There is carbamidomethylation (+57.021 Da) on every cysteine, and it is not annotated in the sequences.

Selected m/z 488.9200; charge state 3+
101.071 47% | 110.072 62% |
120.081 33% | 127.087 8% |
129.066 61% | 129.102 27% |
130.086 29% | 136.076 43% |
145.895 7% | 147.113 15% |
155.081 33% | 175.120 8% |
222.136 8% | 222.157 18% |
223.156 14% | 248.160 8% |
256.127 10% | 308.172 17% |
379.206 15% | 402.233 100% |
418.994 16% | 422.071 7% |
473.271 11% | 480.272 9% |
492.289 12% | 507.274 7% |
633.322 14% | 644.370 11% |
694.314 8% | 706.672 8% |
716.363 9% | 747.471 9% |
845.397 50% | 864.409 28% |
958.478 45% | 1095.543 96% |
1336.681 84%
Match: GAAGIHIEDQAPGTK [confident]
Mods: none | Calculated mass: 1463.7369 Da | Precursor mass error: +0.9 ppm | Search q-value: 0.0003 | Neutral mass: 1463.738 Da
Ions assigned:
101.07  a2
110.07  imm H
127.09  int(PG-CO)
129.07  b2
129.10  y1-H2O
130.09  y1-NH3
147.11  y1
155.08  int(PG)
248.16  y2
256.13  int(PGT)
308.17  int(GIH)
379.21  int(AGIH)
402.23  y4
473.27  y5
507.27  b6
633.32  y12++
716.36  y7
845.40  y8
864.41  b9
958.48  y9
1095.54  y10
1336.68  y13

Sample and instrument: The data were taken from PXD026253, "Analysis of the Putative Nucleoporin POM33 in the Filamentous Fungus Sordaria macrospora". In terms of species, the sample is from Sordaria macrospora. Recorded for this sample: material: mycelium; medium: biomalt maize medium (BMM), liquid; time: 3 days growth; extract: anti-TagRFP-T pulldown, in-gel tryptic digest. Digestion of the proteins employed trypsin. Acquired on Q Exactive HF. Multiply charged fragments may be listed at their singly charged m/z, since the data were charge-deconvoluted.